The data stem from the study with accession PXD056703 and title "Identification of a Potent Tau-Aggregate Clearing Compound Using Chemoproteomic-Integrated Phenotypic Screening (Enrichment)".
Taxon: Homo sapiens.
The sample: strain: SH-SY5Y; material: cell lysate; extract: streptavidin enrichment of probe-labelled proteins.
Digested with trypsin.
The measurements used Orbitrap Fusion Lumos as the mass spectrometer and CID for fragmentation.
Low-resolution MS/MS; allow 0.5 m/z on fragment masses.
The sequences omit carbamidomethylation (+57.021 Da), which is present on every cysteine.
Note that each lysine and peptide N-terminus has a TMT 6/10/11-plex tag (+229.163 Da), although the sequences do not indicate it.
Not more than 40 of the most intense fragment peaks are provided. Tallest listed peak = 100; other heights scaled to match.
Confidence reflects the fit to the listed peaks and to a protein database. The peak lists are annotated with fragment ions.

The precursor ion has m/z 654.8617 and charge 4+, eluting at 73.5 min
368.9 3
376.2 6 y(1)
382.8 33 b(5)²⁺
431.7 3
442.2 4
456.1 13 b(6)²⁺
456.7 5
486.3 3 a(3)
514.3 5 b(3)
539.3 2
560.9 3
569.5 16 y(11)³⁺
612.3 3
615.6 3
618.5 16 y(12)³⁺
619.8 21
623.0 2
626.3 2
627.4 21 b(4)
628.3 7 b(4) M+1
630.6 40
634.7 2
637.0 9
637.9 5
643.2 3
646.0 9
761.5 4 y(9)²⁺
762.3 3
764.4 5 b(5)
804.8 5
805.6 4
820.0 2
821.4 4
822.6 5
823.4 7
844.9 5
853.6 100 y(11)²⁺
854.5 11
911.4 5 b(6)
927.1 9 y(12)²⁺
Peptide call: GNLLHFPSSQGEEEKEK
How sure: 0.99
Other possibilities: none found
Elemental formula: C107[13C]12H189N26[15N]3O36
Precursor error: +0.5 ppm
Bonds covered: 6 of 16
Measured neutral mass: 2615.418 Da
Residues whose order the peaks leave open: G1-L3, P7-S8, S9-E16